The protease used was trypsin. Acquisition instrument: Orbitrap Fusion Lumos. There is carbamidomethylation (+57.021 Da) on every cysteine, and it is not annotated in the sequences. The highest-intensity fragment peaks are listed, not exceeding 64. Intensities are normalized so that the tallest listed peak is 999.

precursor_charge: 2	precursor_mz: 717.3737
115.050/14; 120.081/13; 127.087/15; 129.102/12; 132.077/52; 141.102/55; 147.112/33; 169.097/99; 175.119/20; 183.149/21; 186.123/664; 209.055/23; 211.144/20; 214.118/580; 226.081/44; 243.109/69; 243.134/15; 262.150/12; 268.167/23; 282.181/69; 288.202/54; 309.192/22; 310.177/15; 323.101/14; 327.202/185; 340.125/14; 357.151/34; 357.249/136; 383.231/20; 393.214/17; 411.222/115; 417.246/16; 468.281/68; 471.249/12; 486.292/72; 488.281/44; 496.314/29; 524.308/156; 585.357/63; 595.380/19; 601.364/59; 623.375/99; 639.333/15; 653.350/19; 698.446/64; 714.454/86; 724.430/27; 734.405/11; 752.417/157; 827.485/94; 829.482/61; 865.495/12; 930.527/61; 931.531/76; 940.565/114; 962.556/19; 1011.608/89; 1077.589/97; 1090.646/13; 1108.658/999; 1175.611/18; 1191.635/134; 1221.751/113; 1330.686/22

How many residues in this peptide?
The peptide has 12 residues.

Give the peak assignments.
{"y10": 1191.635, "y9": 1077.589, "y6": 714.454, "b2": 243.109, "y8": 930.527, "y7": 829.482, "y5": 601.364, "y2": 288.202, "y4": 488.281, "b2-NH3": 226.081, "b3": 357.151, "y1": 175.119, "y3": 417.246, "b3-NH3": 340.125, "imm. F": 120.081, "y4-NH3": 471.249}

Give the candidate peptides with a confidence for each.
NQNFTDLLAELR
Match probability: 99%
Next best: none